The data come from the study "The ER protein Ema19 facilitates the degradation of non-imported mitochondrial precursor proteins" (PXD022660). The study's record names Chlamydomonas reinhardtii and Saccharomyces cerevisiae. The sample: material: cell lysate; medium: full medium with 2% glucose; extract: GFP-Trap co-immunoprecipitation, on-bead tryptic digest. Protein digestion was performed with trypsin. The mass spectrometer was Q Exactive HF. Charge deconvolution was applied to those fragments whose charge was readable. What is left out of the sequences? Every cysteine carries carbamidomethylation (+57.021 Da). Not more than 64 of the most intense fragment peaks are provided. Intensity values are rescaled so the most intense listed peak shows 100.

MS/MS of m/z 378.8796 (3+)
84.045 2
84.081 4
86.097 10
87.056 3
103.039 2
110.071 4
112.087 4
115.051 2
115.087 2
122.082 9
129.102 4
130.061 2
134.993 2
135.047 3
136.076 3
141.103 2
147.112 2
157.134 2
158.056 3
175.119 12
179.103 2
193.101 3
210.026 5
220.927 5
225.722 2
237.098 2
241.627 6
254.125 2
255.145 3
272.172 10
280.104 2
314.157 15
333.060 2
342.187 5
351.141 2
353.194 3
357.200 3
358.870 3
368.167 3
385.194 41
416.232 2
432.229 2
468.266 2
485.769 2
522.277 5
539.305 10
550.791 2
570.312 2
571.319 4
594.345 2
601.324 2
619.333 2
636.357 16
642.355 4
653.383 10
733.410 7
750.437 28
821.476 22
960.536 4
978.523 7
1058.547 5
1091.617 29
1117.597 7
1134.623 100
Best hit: [Carbamyl]-NRAPPQRPR [0.90]
Mods: carbamylation on the N-terminus; Formula: C46H79N21O13; Theoretical neutral mass: 1133.6166 Da; Mass error: +0.3 ppm; Explained intensity: 65%; Cleavages seen: 6 of 8
Peak assignments: 84.045 -> immonium Q-NH3 | 87.056 -> immonium N | 112.087 -> immonium R-NH3 | 130.061 -> a1 | 158.056 -> b1 | 175.119 -> y1 | 193.101 -> b3^2+ | 241.627 -> b4^2+ | 255.145 -> y2-NH3 | 272.172 -> y2 | 314.157 -> b2 | 357.200 -> a3 | 368.167 -> b3-NH3 | 385.194 -> b3 | 432.229 -> b7^2+ | 539.305 -> y4-NH3 | 636.357 -> y5-NH3 | 653.383 -> y5 | 733.410 -> y6-NH3 | 750.437 -> y6 | 821.476 -> y7 | 1134.623 -> p